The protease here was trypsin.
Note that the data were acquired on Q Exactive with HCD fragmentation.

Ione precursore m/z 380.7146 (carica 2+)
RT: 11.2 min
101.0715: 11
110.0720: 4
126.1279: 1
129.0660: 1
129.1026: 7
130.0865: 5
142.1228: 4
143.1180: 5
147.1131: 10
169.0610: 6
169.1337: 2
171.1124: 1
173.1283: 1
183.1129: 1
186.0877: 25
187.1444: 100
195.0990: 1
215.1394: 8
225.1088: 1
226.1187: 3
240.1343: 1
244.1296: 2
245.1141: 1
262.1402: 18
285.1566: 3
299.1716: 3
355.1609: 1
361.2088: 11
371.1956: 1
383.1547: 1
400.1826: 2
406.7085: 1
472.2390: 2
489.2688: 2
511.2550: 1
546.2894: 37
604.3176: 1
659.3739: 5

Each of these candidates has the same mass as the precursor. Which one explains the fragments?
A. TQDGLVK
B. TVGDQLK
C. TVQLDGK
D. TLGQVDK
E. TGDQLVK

Candidate D. Matched b and y ions per candidate: 2 for A, 2 for B, 2 for C, 7 for D and 2 for E.

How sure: 0.99
Ions assigned:
187.1444: a2
546.2894: y5
186.0877: internal-GQ
262.1402: y2
101.0715: immonium Q
361.2088: y3
147.1131: y1
215.1394: b2
129.1026: y1-H2O
659.3739: y6
143.1180: internal-LG-CO
130.0865: y1-NH3
299.1716: internal-LGQ
285.1566: internal-GQV
244.1296: y2-H2O
400.1826: internal-GQVD
489.2688: y4
472.2390: y4-NH3
245.1141: y2-NH3
171.1124: internal-LG